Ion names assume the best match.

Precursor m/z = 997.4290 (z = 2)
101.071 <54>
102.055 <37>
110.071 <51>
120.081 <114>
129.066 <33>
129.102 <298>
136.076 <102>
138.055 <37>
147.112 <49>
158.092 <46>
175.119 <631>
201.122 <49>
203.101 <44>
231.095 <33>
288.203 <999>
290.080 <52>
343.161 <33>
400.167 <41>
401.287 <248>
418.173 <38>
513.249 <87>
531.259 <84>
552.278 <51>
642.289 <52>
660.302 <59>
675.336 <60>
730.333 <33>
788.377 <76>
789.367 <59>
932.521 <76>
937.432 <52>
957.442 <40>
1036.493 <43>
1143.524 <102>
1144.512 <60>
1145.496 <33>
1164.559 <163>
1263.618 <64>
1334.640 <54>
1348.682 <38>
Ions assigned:
102.055  a1
120.081  imm. F
158.092  y1-NH3
175.119  y1
288.203  y2
290.080  b2
400.167  b3-H2O
401.287  y3
418.173  b3
513.249  b4-H2O
531.259  b4
552.278  y4
642.289  b5-H2O
660.302  b5
957.442  y7
Rank 1: EC[+57.0215]KIEFDDFEEC[+47.9847]LLR
How sure: probable
PTMs: carbamidomethylation on C2 and trioxidation on C12 | Elemental formula: C84H128N20O32S2 | Theoretical neutral mass: 1992.8445 Da | Error: -0.5 ppm | Share of listed intensity explained: 60% | Bond coverage: 9 of 14 | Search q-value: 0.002 | Organism: Mus musculus | Precursor neutral mass: 1992.843 Da | Stretches of unproven order: E1-C2, F6-D8, F9-E11

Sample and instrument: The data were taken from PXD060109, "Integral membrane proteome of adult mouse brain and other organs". In terms of species, the sample is from Mus musculus. The sample: genotype: wild type; material: skeletal muscle; extract: integral membrane fraction (carbonate-extracted); time: adult. The protease here was trypsin.